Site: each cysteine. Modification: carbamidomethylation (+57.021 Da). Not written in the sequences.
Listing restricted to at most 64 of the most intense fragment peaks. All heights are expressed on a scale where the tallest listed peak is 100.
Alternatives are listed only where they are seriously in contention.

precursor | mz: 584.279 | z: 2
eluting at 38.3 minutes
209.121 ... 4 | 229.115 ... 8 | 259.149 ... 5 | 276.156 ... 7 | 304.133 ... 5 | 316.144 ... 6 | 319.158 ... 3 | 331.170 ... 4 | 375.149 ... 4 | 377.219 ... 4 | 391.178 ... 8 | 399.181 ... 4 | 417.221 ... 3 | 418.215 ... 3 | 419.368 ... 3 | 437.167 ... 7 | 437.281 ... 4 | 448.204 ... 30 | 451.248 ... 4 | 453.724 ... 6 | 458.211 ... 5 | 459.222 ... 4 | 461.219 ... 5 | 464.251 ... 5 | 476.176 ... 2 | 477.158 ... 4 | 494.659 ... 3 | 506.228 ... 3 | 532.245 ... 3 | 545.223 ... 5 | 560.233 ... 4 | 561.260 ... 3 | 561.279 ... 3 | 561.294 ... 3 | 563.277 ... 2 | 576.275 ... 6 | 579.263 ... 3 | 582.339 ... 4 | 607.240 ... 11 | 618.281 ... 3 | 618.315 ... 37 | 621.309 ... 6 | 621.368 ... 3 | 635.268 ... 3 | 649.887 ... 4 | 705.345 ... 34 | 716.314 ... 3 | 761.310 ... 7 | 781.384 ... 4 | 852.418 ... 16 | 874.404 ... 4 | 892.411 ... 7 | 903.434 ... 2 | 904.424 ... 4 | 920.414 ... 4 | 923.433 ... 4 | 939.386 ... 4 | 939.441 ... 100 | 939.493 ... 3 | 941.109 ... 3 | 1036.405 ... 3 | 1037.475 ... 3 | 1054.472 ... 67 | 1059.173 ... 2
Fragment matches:
229.115 → b2
276.156 → y2
391.178 → y3
437.167 → internal DSFS
448.204 → y4
461.219 → y9-H2O++
532.245 → b5-H2O
561.294 → y5
618.315 → y6
705.345 → y7
852.418 → y8
874.404 → b9-H2O
892.411 → b9
939.441 → y9
1054.472 → y10
Proposed peptide: IDSFSGIGDEK - 99%
Elemental formula: C50H78N12O20; Calculated monoisotopic mass: 1166.5455 Da; Matched intensity: 63%; Cleavages seen: 9 of 10; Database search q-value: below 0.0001; Order not fixed by the main ion series: E10-K11

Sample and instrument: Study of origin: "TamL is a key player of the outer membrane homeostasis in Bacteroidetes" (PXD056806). The sample derives from Flavobacterium johnsoniae. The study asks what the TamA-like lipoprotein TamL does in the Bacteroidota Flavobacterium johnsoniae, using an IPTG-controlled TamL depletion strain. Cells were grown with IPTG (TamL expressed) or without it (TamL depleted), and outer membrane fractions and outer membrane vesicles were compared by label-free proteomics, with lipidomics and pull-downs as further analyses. Sample conditions: medium: CYE medium. Digestion: trypsin. MS/MS acquired on timsTOF Pro.